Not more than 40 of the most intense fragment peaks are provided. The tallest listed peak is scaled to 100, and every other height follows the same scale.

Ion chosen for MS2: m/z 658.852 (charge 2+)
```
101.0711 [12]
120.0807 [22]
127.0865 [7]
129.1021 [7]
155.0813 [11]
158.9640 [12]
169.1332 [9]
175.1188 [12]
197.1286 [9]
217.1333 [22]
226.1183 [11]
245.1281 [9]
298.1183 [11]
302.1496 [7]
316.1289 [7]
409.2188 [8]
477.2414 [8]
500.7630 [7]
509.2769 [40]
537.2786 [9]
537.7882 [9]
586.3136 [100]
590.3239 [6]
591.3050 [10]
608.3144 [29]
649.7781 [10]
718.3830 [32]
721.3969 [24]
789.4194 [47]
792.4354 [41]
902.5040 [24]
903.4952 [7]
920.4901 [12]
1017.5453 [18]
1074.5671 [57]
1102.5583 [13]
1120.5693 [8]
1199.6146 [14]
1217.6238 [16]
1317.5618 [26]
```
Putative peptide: VPW[Dioxidation]LAGAISSQR
Estimated confidence: very likely
Monoisotopic mass: 1315.6884 Da | Bond coverage: 8 of 11 | Protein's organism: Nitrososphaera viennensis | Measured neutral mass: 1315.689 Da
Interpreted peaks: 175.1188: y1 +R; 477.2414: y4 +SSQ; 590.3239: y5 +I; 718.3830: y7 +GA; 789.4194: y8 +A; 902.5040: y9 +L; 1120.5693: y10 +W[Dioxidation]; 1217.6238: y11 +P; 197.1286: b2 +VP; 1102.5583: y10-H2O; 1199.6146: y11-H2O; 169.1332: a2; 101.0711: imm Q

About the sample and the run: The sample under study is from Nitrososphaera viennensis EN76. enzyme=trypsin. Instrument of acquisition: Q Exactive HF. Fragment m/z values are singly charged equivalents where a charge could be assigned, and as recorded otherwise.